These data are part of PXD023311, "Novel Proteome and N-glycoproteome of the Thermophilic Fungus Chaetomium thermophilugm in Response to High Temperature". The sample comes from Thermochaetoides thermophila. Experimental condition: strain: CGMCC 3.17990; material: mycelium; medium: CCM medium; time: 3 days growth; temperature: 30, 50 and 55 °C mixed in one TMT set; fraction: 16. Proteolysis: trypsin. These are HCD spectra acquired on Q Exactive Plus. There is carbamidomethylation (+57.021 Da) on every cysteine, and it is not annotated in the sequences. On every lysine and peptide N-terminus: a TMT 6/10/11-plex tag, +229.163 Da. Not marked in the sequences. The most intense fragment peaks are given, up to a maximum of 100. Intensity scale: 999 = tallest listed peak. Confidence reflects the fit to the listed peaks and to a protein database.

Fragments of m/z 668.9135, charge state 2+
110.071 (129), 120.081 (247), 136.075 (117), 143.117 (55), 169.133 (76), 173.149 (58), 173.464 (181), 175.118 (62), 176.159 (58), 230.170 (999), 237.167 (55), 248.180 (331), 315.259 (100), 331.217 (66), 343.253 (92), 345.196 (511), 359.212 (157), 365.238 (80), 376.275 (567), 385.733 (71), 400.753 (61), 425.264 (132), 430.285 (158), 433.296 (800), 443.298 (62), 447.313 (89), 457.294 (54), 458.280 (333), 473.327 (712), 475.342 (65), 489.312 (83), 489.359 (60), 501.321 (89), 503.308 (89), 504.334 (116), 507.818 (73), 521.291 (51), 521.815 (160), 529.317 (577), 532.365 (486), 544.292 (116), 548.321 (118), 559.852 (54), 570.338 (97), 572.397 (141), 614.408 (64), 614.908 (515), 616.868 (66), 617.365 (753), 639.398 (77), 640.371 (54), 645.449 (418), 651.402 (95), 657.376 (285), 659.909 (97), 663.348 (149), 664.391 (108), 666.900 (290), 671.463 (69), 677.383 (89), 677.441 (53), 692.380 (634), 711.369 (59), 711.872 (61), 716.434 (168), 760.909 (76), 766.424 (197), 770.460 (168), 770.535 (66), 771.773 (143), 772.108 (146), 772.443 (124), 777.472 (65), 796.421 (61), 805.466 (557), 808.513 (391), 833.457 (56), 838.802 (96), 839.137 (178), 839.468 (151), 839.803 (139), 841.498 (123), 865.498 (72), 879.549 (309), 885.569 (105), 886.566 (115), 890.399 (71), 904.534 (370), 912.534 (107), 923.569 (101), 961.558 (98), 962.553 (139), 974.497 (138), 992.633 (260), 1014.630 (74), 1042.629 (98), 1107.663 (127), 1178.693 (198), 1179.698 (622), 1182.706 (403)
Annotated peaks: imm(Y) = 136.075, intact tag = 230.170, b1 = 345.196, y1 = 376.275, a2 = 430.285, y2 = 433.296, b2 = 458.280, a3 = 501.321, b3 = 529.317, y3 = 532.365, y4 = 645.449, parent-H2O++ = 659.909, b4 = 692.380, a5 = 777.472, b5 = 805.466, y5 = 808.513, y6 = 879.549, b6 = 904.534, b7 = 961.558, y7 = 992.633
Possible sequences: {"DLAYLVGK": "very strong, 99%"}
Modified residues: only the fixed ones | Elemental formula: C57[13C]8H107N11[15N]2O16 | Calculated monoisotopic mass: 1335.8168 Da | Error: -3.2 ppm | Explained intensity: 41% | Bonds covered: 7 of 7 | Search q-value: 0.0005 | Taxon: Chaetomium thermophilum | Observed mass: 1335.812 Da